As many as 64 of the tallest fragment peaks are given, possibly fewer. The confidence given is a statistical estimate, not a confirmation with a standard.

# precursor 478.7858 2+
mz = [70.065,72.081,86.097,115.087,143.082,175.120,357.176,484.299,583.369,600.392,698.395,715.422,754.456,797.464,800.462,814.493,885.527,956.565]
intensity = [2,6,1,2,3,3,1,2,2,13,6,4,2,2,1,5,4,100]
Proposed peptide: AAVDVVRAR (very high)
Elemental formula: C40H73N15O12; Precursor error: +0.8 ppm; Matched intensity: 96%; Bonds covered: 5 of 8; Source protein: Fanconi anemia core complex-associated protein 100 (FAAP100, Q0VG06); Protein positions: 741-749; Precursor neutral mass: 955.557 Da
Ion assignments: {"72.08": "imm(V)", "115.09": "a2", "143.08": "b2", "175.12": "y1", "357.18": "b4", "484.30": "y4-NH3", "583.37": "y5-NH3", "600.39": "y5", "698.40": "y6-NH3", "715.42": "y6", "797.46": "y7-NH3", "814.49": "y7", "885.53": "y8", "956.57": "prec"}

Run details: Sample origin: Homo sapiens. Sample details: extract: MHC class I immunoprecipitated peptides. The peptides under study were measured in the absence of a protease digestion step. MS instrument: orbitrap.